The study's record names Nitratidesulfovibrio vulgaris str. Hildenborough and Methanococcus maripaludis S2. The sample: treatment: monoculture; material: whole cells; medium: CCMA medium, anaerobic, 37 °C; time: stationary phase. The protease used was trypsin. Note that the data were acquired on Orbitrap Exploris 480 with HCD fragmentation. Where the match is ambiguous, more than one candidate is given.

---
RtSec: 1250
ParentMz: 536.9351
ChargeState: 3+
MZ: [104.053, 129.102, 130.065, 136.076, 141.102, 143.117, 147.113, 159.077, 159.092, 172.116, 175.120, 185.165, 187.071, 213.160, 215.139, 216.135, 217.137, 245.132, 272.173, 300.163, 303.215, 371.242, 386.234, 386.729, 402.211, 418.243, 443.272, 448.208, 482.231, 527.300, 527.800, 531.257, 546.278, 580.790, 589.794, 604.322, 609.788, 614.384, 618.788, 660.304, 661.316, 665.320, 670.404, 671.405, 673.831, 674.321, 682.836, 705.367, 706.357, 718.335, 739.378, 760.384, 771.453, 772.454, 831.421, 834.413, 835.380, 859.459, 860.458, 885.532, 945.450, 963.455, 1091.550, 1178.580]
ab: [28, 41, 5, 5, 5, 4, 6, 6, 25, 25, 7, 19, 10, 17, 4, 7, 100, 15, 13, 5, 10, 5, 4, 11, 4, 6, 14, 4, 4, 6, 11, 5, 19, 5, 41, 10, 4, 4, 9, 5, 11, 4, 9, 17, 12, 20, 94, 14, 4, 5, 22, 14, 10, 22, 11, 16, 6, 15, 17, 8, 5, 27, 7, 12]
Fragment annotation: 104.053 -> M immonium; 129.102 -> y1-H2O; 147.113 -> y1; 159.092 -> W immonium; 216.135 -> internal SK; 217.137 -> a2; 245.132 -> b2; 303.215 -> y2; 402.211 -> internal WSK; 418.243 -> y3; 482.231 -> y7(2+); 531.257 -> precursor-NH3(3+); 546.278 -> y8(2+); 580.790 -> y9-H2O(2+); 589.794 -> y9(2+); 604.322 -> y4; 673.831 -> y10-H2O(2+); 674.321 -> y10-NH3(2+); 682.836 -> y10(2+); 705.367 -> y5; 739.378 -> y11(2+); 834.413 -> y6; 945.450 -> y7-H2O; 963.455 -> y7; 1091.550 -> y8; 1178.580 -> y9
Possible identities: {"MIWSKEETWDRK": "firm, 99%"}
Modifications: none
Calculated mass: 1607.7766 Da
Error: +4.3 ppm
Explained intensity: 61%
Species: Methanococcus maripaludis
Neutral mass: 1607.783 Da
Residues whose order the peaks leave open: none